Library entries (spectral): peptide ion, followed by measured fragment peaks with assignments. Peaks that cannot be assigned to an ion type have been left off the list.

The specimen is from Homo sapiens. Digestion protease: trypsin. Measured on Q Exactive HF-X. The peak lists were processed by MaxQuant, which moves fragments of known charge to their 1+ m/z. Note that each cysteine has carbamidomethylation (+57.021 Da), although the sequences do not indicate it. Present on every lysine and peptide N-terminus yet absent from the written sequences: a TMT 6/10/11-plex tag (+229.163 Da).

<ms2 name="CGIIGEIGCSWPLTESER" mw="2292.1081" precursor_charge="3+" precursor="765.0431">
<mass>102.055 133.043 159.092 175.119 183.149 187.071 211.144 230.170 300.155 390.200 391.193 447.222 532.311 560.306 621.284 673.390 730.412 734.368 814.394 831.418 859.454 972.536 1017.498 1029.556 1104.533 1189.592 1258.609 1264.558 1321.583</mass>
<RelativeIntensity>12 11 49 24 12 11 10 64 5 6 11 11 15 45 18 30 25 11 6 100 82 13 11 9 14 5 6 5 12</RelativeIntensity>
<label>"immonium E" "immonium C(cam)" "immonium W" "y1" "int. PL-CO" "int. GE" "int. PL" "intact tag" "int. IGE" "b1" "y3" "b2" "a3" "b3" "y5" "b4" "b5" "y6" "y7-NH3" "y7" "b6" "b7" "y8" "b8" "y9" "b9" "b10-H2O" "y10" "y11"</label>
</ms2>
Estimated confidence: high, 99%

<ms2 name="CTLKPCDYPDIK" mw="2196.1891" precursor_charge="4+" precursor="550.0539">
<mass>136.076 185.092 213.087 230.096 230.170 258.091 276.065 373.118 376.275 390.201 489.360 491.248 576.339 604.331 604.387 701.440 933.596 961.590 1218.675 1333.701 1468.767 1496.764</mass>
<RelativeIntensity>26 2 11 2 31 2 2 11 32 2 23 3 1 3 22 33 17 65 3 100 4 5</RelativeIntensity>
<label>"immonium Y" "int. PD-CO" "int. PD" "int. PC-CO" "intact tag" "int. PC" "int. CD" "int. PCD" "y1" "b1" "y2" "b2" "a3" "b3" "y3" "y4" "a4" "b4" "b6" "b7" "a8" "b8"</label>
</ms2>
Estimated confidence: high, 99%